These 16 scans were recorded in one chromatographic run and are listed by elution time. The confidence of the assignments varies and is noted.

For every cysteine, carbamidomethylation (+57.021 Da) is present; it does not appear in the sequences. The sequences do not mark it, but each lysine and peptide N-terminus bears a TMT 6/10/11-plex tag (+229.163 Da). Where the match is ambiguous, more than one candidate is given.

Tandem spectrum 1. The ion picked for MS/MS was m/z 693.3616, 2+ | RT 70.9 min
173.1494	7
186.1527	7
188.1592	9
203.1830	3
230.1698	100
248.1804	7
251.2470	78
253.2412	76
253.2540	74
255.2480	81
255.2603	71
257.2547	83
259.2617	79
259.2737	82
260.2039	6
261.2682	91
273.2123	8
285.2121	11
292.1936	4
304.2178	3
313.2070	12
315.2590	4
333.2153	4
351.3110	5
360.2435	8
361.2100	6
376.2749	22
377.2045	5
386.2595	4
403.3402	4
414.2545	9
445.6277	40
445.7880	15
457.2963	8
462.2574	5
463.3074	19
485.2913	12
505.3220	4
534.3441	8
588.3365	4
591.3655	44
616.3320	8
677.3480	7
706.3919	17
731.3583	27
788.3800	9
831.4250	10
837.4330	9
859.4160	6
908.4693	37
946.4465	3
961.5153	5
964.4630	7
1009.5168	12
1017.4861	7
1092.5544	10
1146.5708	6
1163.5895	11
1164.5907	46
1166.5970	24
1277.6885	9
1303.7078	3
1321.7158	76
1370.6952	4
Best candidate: M(ox)TAMDGASK - highly likely
Bond coverage: 8 of 8
Precursor neutral mass: 1384.709 Da
Residues the ladder does not order: none
Annotation:
- intact tag, 230.17
- y1, 376.27
- b1, 377.20
- b2-CH4SO, 414.25
- y2, 463.31
- b3-CH4SO, 485.29
- y3, 534.34
- y4, 591.37
- b4-CH4SO, 616.33
- y5, 706.39
- b5-CH4SO, 731.36
- b6-CH4SO, 788.38
- y6, 837.43
- b7-CH4SO, 859.42
- y7, 908.47
- b8-CH4SO, 946.45
- y8, 1009.52

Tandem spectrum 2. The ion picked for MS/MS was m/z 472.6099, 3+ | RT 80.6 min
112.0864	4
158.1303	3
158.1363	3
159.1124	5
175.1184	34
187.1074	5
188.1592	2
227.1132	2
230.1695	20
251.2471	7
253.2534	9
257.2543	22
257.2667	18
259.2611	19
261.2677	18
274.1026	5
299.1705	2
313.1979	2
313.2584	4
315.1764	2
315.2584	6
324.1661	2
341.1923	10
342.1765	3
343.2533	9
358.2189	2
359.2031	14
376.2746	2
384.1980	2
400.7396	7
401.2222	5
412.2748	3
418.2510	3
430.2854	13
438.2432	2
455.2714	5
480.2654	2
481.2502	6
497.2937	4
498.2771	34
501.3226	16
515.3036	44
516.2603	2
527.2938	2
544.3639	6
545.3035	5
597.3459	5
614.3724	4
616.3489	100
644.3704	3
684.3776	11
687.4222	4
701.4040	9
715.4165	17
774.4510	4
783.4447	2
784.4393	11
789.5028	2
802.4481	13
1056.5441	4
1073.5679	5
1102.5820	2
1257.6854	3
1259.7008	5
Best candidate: LSADVSVPSRR - almost certain
Bond coverage: 9 of 10
Precursor neutral mass: 1414.808 Da
Residues the ladder does not order: S9-R10
Annotation:
- immonium R-NH3, 112.09
- int VS-CO, 159.11
- y1, 175.12
- int VS, 187.11
- intact tag, 230.17
- int SAD, 274.10
- a1, 315.26
- int PSR, 341.19
- b1, 343.25
- y7++, 400.74
- y3-NH3, 401.22
- b2-H2O, 412.27
- y3, 418.25
- b2, 430.29
- y4-H2O, 497.29
- y4-NH3, 498.28
- b3, 501.32
- y4, 515.30
- y5-NH3, 597.35
- y5, 614.37
- b4, 616.35
- y6-NH3, 684.38
- a5, 687.42
- y6, 701.40
- b5, 715.42
- a6, 774.45
- y7-NH3, 783.44
- b6-H2O, 784.44
- b6, 802.45
- y10-NH3, 1056.54
- y10, 1073.57

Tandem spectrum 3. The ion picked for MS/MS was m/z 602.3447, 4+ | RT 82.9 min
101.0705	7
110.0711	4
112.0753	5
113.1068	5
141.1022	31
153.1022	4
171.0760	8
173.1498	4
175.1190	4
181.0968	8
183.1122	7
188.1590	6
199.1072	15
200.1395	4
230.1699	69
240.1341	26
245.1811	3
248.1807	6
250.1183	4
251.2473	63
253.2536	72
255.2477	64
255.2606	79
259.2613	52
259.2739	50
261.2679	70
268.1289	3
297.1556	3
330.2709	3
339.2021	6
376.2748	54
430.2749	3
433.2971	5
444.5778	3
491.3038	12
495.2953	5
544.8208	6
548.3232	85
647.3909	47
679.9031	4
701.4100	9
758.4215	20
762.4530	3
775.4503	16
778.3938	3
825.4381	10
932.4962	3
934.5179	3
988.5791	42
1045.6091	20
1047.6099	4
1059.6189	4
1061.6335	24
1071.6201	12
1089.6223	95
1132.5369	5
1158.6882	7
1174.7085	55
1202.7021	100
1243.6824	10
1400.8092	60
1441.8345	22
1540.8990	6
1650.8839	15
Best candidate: unidentified
Precursor neutral mass: 2405.350 Da

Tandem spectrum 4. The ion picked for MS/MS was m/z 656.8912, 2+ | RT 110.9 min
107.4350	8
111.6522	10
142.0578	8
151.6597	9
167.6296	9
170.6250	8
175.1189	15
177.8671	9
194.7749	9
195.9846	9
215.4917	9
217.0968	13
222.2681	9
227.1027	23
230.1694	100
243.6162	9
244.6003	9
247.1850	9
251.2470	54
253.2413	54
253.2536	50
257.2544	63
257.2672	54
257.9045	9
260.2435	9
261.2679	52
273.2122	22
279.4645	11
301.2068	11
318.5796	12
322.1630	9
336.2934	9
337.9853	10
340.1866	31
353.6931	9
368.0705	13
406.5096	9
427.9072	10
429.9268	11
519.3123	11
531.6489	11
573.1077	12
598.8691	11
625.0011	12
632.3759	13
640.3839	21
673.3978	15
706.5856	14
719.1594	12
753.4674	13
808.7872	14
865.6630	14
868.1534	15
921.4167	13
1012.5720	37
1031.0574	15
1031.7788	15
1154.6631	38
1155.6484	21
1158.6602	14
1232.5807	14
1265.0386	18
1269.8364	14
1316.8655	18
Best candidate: APEILLGSQR - about even
Precursor neutral mass: 1311.768 Da
Annotation:
- y1, 175.12
- intact tag, 230.17
- a1, 273.21
- b1, 301.21
- b4, 640.38
- y6, 673.40
- b5, 753.47
- y9, 1012.57

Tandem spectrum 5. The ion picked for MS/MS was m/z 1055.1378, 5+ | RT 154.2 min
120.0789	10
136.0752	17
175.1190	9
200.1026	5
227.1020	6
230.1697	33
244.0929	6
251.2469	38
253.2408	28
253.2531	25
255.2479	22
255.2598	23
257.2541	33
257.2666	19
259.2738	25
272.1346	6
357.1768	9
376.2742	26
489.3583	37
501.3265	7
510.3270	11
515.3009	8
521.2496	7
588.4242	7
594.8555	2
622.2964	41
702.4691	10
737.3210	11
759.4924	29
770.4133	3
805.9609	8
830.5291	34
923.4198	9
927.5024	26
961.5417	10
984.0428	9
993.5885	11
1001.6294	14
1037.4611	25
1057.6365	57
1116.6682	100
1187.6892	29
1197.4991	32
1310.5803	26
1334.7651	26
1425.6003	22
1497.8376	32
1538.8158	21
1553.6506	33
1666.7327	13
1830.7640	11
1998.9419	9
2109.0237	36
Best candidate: AVDKGQPPGDDYCTFPITIDDKNDNNPEFGAAQYAGNVLK - highly likely
Bond coverage: 10 of 39
Precursor neutral mass: 5270.653 Da
Residues the ladder does not order: A1-D3, K4-Q6, P7-D11, Y12-Q33
Annotation:
- immonium F, 120.08
- immonium Y, 136.08
- int GAA, 200.10
- intact tag, 230.17
- y1, 376.27
- y2, 489.36
- b3, 515.30
- y3, 588.42
- y4, 702.47
- y5, 759.49
- y6, 830.53
- y7, 993.59
- b6, 1057.64
- b11, 1538.82

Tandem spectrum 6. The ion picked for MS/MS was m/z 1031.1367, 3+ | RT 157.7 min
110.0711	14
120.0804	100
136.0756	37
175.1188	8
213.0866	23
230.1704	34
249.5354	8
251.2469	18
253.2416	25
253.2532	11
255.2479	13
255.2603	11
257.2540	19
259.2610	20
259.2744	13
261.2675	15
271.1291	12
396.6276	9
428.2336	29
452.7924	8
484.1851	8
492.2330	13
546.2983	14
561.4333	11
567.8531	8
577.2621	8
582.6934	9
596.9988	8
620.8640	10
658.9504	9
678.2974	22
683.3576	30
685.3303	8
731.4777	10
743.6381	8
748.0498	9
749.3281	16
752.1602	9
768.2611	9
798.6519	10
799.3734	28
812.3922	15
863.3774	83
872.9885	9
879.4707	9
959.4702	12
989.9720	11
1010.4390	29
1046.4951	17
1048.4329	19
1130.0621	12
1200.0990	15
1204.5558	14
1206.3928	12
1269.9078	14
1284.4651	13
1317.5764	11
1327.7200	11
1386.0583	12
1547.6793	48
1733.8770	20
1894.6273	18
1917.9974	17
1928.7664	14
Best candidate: M(ox)NGEANFISSFTPDMSASFEHSGNLR - highly likely
Bond coverage: 8 of 25
Precursor neutral mass: 3090.388 Da
Residues the ladder does not order: M1-T12, P13-M15, S16-A17, S22-L25
Annotation:
- immonium H, 110.07
- immonium F, 120.08
- y1, 175.12
- intact tag, 230.17
- y5, 546.30
- y6, 683.36
- y7, 812.39
- y8, 959.47
- y9, 1046.50
- y11, 1204.56
- y12-H2O, 1317.58
- y14, 1547.68

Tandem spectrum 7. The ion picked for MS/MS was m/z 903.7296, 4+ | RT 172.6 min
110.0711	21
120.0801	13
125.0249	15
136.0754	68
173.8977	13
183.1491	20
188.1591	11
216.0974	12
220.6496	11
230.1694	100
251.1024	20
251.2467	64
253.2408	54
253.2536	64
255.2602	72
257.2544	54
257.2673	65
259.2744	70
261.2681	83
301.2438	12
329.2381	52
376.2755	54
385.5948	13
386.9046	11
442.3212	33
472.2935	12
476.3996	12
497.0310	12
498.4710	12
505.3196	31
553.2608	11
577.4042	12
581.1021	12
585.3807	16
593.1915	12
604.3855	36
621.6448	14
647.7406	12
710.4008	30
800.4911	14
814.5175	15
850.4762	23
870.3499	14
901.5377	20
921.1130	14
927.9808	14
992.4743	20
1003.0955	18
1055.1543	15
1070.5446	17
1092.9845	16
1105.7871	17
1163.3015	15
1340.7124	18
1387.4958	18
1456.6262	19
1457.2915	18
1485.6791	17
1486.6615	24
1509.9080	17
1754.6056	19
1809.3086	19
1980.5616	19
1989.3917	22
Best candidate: EILPKEEWTNYDEDVDYLSPIVEK - highly likely
Bond coverage: 7 of 23
Precursor neutral mass: 3610.889 Da
Residues the ladder does not order: E1-I2, P4-L18, P20-I21
Annotation:
- immonium Y, 136.08
- intact tag, 230.17
- y1, 376.28
- b2, 472.29
- y2, 505.32
- b3, 585.38
- y3, 604.39
- y5, 814.52
- y6, 901.54

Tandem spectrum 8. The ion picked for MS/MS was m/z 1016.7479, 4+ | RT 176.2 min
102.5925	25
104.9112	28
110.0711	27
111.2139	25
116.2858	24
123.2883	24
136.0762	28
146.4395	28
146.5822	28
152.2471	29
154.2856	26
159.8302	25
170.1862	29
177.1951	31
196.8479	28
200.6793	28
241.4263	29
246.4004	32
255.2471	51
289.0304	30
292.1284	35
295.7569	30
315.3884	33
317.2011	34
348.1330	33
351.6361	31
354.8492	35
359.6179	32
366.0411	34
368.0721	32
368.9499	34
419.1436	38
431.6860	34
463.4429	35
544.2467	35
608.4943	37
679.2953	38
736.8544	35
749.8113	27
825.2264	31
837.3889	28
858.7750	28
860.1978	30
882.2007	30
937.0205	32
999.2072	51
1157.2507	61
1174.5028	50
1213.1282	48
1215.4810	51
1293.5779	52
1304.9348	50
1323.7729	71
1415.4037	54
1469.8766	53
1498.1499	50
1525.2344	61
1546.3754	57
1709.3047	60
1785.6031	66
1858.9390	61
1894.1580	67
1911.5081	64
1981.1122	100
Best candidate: no peptide assigned
Precursor neutral mass: 4062.962 Da

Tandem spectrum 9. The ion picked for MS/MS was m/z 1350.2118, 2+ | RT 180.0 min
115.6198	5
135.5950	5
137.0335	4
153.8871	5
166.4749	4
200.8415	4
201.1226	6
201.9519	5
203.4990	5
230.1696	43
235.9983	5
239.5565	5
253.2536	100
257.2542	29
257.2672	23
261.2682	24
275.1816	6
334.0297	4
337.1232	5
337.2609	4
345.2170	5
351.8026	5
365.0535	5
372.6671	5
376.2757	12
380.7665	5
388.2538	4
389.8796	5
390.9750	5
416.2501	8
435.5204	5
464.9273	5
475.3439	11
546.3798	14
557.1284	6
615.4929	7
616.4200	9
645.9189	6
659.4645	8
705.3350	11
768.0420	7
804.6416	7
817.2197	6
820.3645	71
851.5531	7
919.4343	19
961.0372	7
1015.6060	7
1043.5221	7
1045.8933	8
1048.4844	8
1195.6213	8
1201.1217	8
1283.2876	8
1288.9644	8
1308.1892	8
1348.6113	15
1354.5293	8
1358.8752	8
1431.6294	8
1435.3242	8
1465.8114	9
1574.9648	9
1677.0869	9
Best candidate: WSSDDVQVSDISLTDYIAVK - highly likely
Bond coverage: 9 of 19
Precursor neutral mass: 2698.409 Da
Residues the ladder does not order: S2-D4, Q7-D10, I11-Y16
Annotation:
- intact tag, 230.17
- y1, 376.28
- a1, 388.25
- b1, 416.25
- y2, 475.34
- y3, 546.38
- y4, 659.46
- b4, 705.34
- b5, 820.36
- b6, 919.43
- b10, 1348.61

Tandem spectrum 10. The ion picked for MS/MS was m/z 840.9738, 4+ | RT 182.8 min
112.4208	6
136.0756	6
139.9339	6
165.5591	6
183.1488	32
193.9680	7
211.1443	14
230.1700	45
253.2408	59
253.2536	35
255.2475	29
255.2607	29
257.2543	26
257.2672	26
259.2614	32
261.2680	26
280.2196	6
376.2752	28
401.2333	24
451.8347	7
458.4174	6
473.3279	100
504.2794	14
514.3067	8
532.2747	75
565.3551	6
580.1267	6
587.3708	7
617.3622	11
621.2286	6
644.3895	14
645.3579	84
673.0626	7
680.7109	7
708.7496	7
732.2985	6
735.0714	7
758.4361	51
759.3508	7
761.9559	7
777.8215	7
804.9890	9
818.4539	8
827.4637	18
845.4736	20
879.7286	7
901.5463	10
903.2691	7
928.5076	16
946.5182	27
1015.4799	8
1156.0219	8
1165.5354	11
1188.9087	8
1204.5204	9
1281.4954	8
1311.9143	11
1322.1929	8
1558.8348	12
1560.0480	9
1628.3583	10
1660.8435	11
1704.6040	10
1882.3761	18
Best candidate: GNMLLSTPILEDIKIEYDVNGNPK - highly likely
Bond coverage: 10 of 23
Precursor neutral mass: 3359.866 Da
Residues the ladder does not order: G1-N2, P8-N20
Annotation:
- immonium Y, 136.08
- int PI-CO, 183.15
- int PI, 211.14
- intact tag, 230.17
- y1, 376.28
- b2, 401.23
- y2, 473.33
- a3, 504.28
- b3, 532.27
- y3, 587.37
- a4, 617.36
- y4, 644.39
- b4, 645.36
- b5, 758.44
- b6-H2O, 827.46
- b6, 845.47
- b7-H2O, 928.51
- b7, 946.52

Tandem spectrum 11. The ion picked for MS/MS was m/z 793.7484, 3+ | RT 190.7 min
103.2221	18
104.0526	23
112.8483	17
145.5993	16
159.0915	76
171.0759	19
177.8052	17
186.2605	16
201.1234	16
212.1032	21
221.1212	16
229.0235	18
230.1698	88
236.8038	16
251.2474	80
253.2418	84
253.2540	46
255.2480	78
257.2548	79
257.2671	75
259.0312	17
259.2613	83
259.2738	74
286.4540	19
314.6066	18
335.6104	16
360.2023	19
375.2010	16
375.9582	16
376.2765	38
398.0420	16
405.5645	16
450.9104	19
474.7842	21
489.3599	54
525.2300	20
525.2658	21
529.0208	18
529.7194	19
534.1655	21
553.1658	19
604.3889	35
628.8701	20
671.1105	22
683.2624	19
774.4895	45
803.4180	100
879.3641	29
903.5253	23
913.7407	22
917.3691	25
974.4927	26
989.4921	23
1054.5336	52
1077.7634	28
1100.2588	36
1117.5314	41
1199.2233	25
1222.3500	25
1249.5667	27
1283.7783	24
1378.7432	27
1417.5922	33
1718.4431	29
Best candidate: EM(ox)SPLWEMVQEGIDIK - almost certain
Bond coverage: 8 of 15
Precursor neutral mass: 2378.223 Da
Residues the ladder does not order: E1-L5, E7-M8, V9-Q10, G12-I13
Annotation:
- immonium M, 104.05
- immonium W, 159.09
- intact tag, 230.17
- y1, 376.28
- y2, 489.36
- y3, 604.39
- y5, 774.49
- b5, 803.42
- y6, 903.53
- b6, 989.49
- b7-CH4SO, 1054.53
- b8, 1249.57

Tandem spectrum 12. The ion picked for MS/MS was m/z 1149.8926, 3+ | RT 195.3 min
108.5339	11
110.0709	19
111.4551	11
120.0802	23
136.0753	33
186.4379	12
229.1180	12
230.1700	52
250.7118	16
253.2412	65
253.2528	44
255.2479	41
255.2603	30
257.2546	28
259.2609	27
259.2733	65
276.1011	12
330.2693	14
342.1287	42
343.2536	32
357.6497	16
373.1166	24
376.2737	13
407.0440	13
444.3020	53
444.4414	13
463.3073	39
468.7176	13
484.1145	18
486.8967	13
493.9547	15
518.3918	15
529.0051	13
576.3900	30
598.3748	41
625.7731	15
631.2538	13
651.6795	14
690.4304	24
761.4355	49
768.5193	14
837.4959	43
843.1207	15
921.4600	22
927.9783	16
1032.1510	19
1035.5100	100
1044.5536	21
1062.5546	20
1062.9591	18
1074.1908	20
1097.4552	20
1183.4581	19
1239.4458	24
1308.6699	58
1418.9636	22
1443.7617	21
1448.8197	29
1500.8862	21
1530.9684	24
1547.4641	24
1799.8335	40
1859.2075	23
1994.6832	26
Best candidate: LTPGYCNIICTFEPEDPDCVFNLSK - almost certain
Bond coverage: 12 of 24
Precursor neutral mass: 3446.656 Da
Residues the ladder does not order: P3-G4, I8-D16, P17-V20
Annotation:
- immonium F, 120.08
- immonium Y, 136.08
- intact tag, 230.17
- int PED, 342.13
- b1, 343.25
- int PDC, 373.12
- y1, 376.27
- b2, 444.30
- y2, 463.31
- y3, 576.39
- b4, 598.37
- y4, 690.43
- b5, 761.44
- y5, 837.50
- b6, 921.46
- b7, 1035.51
- y9, 1308.67

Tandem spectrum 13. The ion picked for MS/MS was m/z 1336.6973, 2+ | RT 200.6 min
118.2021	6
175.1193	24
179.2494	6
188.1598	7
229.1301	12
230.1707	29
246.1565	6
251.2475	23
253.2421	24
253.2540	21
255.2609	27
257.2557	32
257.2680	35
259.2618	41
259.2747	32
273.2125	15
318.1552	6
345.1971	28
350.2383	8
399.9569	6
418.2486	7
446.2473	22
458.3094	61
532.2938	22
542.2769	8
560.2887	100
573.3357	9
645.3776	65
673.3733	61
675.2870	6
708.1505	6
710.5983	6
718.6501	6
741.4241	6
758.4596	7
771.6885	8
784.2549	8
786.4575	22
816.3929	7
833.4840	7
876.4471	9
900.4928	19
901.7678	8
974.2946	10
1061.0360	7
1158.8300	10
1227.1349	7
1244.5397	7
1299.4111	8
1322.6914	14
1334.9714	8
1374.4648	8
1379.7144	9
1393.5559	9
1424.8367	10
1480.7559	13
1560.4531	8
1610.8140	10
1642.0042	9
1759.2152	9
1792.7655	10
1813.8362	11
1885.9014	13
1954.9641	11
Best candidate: DTNLINYETGPTQYIFDVIAR - highly likely
Bond coverage: 11 of 20
Precursor neutral mass: 2671.380 Da
Residues the ladder does not order: Y7-Y14, I15-F16, V18-I19
Annotation:
- y1, 175.12
- y2-NH3, 229.13
- intact tag, 230.17
- y2, 246.16
- b1, 345.20
- a2, 418.25
- b2, 446.25
- y4, 458.31
- a3, 532.29
- b3-H2O, 542.28
- b3, 560.29
- y5, 573.34
- a4, 645.38
- b4, 673.37
- a5, 758.46
- b5, 786.46
- y7, 833.48
- b6, 900.49

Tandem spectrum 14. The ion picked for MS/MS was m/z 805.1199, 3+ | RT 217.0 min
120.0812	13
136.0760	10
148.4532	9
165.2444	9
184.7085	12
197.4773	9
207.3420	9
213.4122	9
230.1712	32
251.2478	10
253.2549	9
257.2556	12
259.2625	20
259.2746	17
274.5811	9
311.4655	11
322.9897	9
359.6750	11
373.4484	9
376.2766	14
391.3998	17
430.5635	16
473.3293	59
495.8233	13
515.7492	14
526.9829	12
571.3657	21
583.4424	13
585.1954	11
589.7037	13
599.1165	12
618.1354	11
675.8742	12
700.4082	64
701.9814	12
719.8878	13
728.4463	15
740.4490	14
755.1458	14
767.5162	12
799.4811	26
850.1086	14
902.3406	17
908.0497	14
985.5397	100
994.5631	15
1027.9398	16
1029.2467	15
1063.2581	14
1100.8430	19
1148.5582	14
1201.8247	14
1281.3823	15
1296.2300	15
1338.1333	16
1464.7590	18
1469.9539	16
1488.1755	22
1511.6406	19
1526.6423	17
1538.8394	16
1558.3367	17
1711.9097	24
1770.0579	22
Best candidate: DLLEVADVLNMAVDNVPK - more likely than not
Precursor neutral mass: 2412.338 Da
Annotation:
- intact tag, 230.17
- y1, 376.28
- y2, 473.33
- b3, 571.37
- b4, 700.41
- b5, 799.48
- b7, 985.54

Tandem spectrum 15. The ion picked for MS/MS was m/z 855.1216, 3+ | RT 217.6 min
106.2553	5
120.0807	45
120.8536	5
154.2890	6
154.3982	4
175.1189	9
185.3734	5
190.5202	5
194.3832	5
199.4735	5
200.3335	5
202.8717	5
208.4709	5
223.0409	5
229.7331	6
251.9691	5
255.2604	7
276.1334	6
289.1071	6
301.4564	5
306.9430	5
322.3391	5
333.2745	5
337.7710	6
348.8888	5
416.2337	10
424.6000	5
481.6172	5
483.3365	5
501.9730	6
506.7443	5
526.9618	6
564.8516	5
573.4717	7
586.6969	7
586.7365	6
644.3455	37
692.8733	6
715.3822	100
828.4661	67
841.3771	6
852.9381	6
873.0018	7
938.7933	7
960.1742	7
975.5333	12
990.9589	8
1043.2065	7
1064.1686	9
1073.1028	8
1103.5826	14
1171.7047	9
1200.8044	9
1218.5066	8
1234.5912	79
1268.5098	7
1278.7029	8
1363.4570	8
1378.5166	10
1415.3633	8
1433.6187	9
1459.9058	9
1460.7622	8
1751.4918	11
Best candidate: DALDALFQLIPTSETIQSTDR - highly likely
Bond coverage: 8 of 20
Precursor neutral mass: 2562.343 Da
Residues the ladder does not order: D1-A2, L3-D4, P11-D20
Annotation:
- immonium F, 120.08
- y1, 175.12
- int FQ, 276.13
- b2, 416.23
- b4, 644.35
- b5, 715.38
- b6, 828.47
- b7, 975.53
- y11, 1234.59
- y13, 1460.76

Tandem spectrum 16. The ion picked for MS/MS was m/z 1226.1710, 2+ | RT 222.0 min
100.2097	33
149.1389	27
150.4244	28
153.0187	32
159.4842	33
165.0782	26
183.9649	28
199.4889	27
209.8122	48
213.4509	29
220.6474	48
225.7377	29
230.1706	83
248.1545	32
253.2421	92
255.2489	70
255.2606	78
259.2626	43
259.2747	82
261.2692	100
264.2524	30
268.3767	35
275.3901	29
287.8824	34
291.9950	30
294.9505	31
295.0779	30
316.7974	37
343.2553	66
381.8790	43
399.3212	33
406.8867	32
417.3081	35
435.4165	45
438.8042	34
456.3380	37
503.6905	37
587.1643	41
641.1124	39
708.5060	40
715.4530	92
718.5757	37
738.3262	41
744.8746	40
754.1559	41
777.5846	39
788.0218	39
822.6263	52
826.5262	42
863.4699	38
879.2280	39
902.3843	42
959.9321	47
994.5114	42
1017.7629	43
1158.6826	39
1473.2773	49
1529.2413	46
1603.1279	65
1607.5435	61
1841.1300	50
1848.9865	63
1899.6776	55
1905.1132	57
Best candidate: LIDYEMQLLDAAMPELK - highly likely
Bond coverage: 5 of 16
Precursor neutral mass: 2450.327 Da
Residues the ladder does not order: D3-E5, Q7-M13, P14-K17
Annotation:
- intact tag, 230.17
- b1, 343.26
- b2, 456.34
- y4, 715.45
- b5, 863.47
- b6, 994.51

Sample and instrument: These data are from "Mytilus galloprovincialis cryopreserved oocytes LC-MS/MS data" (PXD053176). The sample analysed here came from Mytilus galloprovincialis. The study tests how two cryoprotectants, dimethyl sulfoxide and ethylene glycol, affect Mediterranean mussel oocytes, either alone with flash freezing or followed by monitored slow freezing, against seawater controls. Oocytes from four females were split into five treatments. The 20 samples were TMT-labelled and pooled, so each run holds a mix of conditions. Sample conditions: material: oocytes; multiplexed conditions: seawater control, DMSO 1.5 M, ethylene glycol 1.5 M, each cryoprotectant with flash freezing or monitored slow freezing; fraction: 5. enzyme=trypsin. The data come from LTQ Orbitrap Elite.